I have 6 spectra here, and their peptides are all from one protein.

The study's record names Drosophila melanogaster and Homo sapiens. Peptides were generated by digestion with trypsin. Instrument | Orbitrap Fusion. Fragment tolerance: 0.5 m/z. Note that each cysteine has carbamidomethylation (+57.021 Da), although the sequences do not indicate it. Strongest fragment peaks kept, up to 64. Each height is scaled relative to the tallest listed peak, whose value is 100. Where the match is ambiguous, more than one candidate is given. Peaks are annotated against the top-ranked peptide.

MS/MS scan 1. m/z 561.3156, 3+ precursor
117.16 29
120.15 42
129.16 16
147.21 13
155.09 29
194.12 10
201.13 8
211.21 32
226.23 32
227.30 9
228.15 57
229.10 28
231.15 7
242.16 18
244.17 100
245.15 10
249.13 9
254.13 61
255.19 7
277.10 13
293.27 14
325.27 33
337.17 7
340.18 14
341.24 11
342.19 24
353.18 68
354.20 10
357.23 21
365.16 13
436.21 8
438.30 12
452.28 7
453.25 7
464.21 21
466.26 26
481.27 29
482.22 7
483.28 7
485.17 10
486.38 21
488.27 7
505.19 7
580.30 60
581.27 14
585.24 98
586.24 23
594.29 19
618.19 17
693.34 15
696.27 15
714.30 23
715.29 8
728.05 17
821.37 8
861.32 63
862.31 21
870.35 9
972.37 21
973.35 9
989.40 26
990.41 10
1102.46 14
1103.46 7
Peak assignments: 120.15 (F immonium); 129.16 (y1-H2O); 147.21 (y1); 226.23 (y2-H2O); 228.15 (b2); 244.17 (y2); 293.27 (y5^2); 325.27 (b3); 340.18 (y3-NH3); 357.23 (y3); 365.16 (b4-NH3); 453.25 (a5); 464.21 (b5-NH3); 481.27 (b5); 482.22 (b5 13C); 485.17 (b9^2); 486.38 (y8-H2O^2); 488.27 (y4); 580.30 (b6); 581.27 (b6 13C); 585.24 (y5); 586.24 (y5 13C); 693.34 (b7); 696.27 (y6-H2O); 714.30 (y6); 715.29 (y6 13C); 728.05 (y13^2); 821.37 (b8); 861.32 (y7); 862.31 (y7 13C); 989.40 (y8); 990.41 (y8 13C); 1102.46 (y9); 1103.46 (y9 13C)
Peptide: VQPGVVLQFEPMLPK (confidence 99%)

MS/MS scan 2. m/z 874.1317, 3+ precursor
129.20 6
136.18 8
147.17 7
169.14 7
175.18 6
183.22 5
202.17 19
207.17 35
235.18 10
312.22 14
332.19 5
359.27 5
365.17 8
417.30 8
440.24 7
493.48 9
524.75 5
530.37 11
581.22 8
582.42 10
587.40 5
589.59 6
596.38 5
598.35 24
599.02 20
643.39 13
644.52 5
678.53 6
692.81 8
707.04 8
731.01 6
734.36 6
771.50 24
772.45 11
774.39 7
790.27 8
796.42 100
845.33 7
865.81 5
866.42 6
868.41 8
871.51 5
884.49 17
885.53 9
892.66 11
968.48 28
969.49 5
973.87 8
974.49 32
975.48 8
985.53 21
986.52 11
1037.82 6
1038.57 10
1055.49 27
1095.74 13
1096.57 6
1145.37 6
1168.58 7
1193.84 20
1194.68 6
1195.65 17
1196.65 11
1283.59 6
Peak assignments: 136.18 (Y immonium); 175.18 (y1); 207.17 (a2); 235.18 (b2); 332.19 (b3); 417.30 (y3); 493.48 (y8^2); 530.37 (y4); 598.35 (y10^2); 643.39 (y5); 644.52 (y5 13C); 678.53 (y11^2); 707.04 (y12^2); 771.50 (y6); 772.45 (y6 13C); 796.42 (y20^3); 845.33 (y21^3); 868.41 (parent-H2O^3); 884.49 (y7); 885.53 (y7 13C); 892.66 (y15^2); 968.48 (y8-NH3); 969.49 (y8-NH3 13C); 974.49 (y16^2); 985.53 (y8); 986.52 (y8 13C); 1095.74 (y18^2); 1145.37 (y19^2); 1193.84 (y20^2); 1195.65 (y10); 1196.65 (y10 13C)
Peptide: SFPVDKYEIEGCPLTLQILNKR (confidence 99%)

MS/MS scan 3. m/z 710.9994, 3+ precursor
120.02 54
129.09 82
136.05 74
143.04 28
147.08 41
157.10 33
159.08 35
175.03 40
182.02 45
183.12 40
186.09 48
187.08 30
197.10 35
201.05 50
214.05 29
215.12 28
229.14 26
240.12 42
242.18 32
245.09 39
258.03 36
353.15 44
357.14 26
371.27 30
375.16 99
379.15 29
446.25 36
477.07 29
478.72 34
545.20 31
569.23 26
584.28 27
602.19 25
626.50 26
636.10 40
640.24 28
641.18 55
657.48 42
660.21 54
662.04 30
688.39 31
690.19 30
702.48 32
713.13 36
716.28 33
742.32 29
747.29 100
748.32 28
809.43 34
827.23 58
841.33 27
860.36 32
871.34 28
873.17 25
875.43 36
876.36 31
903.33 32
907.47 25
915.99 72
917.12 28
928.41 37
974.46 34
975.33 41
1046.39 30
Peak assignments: 147.08 (y1); 353.15 (a3); 357.14 (y3-H2O); 375.16 (y3); 446.25 (y4); 478.72 (b8^2); 545.20 (y5); 636.10 (b11^2); 660.21 (y6); 742.32 (b6); 747.29 (y7); 748.32 (y7 13C); 841.33 (b7); 860.36 (y8); 975.33 (y9); 1046.39 (y10)
Peptide: DKHMVMVDEADLSDVAPMK (confidence 99%)

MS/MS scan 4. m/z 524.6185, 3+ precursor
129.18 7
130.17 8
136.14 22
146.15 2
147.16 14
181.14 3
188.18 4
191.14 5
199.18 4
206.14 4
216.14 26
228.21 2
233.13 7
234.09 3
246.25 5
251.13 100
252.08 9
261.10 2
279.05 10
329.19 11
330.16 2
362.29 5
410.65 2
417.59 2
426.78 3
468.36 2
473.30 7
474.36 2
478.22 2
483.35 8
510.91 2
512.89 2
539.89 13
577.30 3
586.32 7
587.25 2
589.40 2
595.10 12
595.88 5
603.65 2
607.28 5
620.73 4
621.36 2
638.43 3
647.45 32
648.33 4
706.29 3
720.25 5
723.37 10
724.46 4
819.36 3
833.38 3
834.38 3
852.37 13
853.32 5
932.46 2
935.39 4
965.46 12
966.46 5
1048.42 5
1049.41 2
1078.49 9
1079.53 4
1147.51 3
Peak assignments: 136.14 (Y immonium); 147.16 (y1); 246.25 (y2); 251.13 (a2); 261.10 (b2-H2O); 279.05 (b2); 362.29 (y6^2); 426.78 (y7^2); 473.30 (y4); 474.36 (y4 13C); 483.35 (y8^2); 539.89 (y9^2); 586.32 (y5); 587.25 (y5 13C); 595.10 (y10-H2O^2 or y10-NH3^2); 647.45 (y11^2); 720.25 (b6); 723.37 (y6); 724.46 (y6 13C); 852.37 (y7); 853.32 (y7 13C); 965.46 (y8); 966.46 (y8 13C); 1078.49 (y9); 1079.53 (y9 13C)
Peptide: DYSQLLEHLNLVK (confidence 99%)

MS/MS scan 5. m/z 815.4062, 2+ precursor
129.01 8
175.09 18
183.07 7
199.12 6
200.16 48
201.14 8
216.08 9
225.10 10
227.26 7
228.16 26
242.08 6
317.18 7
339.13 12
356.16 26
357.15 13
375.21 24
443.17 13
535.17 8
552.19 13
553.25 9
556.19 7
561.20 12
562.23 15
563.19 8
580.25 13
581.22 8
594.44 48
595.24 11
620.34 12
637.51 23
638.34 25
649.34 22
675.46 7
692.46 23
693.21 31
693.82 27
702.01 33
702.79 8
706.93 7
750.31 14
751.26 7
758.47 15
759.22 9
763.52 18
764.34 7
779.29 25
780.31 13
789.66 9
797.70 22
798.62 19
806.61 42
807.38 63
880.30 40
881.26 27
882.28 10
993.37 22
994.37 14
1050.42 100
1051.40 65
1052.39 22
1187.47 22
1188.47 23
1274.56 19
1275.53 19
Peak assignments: 175.09 (y1); 200.16 (a2); 228.16 (b2); 339.13 (b3-NH3); 356.16 (b3); 375.21 (y3); 443.17 (b4); 535.17 (b10^2); 552.19 (a5); 561.20 (y5); 562.23 (b5-H2O); 580.25 (b5); 594.44 (y11^2); 620.34 (b6-NH3); 692.46 (y6); 702.01 (y13^2); 750.31 (b7); 751.26 (b7 13C); 758.47 (y14^2); 779.29 (y7); 780.31 (y7 13C); 806.61 (parent-H2O^2); 807.38 (parent-NH3^2); 880.30 (y8); 881.26 (y8 13C); 993.37 (y9); 994.37 (y9 13C); 1050.42 (y10); 1051.40 (y10 13C); 1187.47 (y11); 1274.56 (y12)
Peptide: NLQSHGLTSMGESLR (confidence 99%)

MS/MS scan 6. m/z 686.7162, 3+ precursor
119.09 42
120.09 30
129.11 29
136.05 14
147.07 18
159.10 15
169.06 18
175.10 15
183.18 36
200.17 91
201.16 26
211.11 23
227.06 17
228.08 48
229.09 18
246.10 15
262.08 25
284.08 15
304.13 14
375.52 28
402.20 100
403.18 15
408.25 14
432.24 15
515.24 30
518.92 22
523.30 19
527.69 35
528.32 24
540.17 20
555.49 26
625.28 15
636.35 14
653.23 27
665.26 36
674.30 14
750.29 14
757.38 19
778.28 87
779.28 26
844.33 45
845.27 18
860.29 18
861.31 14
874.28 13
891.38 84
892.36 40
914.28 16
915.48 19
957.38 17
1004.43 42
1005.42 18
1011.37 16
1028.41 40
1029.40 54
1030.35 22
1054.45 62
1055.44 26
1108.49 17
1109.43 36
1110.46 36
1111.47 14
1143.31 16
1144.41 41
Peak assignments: 147.07 (y1); 402.20 (y4); 403.18 (y4 13C); 408.25 (b4); 515.24 (y5); 527.69 (y10^2); 625.28 (y6-H2O); 665.26 (b6); 750.29 (a7); 757.38 (y7); 778.28 (b7); 779.28 (b7 13C); 844.33 (y8); 845.27 (y8 13C); 891.38 (b8); 892.36 (b8 13C); 957.38 (y9); 1004.43 (b9); 1005.42 (b9 13C); 1054.45 (y10); 1055.44 (y10 13C)
Peptide: NGVHQEIILPLSNQIPGTK (confidence 99%)

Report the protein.
Integrator complex subunit 6 (IntS6, Q9W485, Drosophila melanogaster).

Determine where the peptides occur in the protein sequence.
NLQSHGLTSMGESLR (82-96), NGVHQEIILPLSNQIPGTK (141-159), VQPGVVLQFEPMLPK (229-243), SFPVDKYEIEGCPLTLQILNKR (340-361), DKHMVMVDEADLSDVAPMK (640-658), DYSQLLEHLNLVK (1214-1226).

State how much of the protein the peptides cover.
Together they cover 103 out of 1284 residues (8%).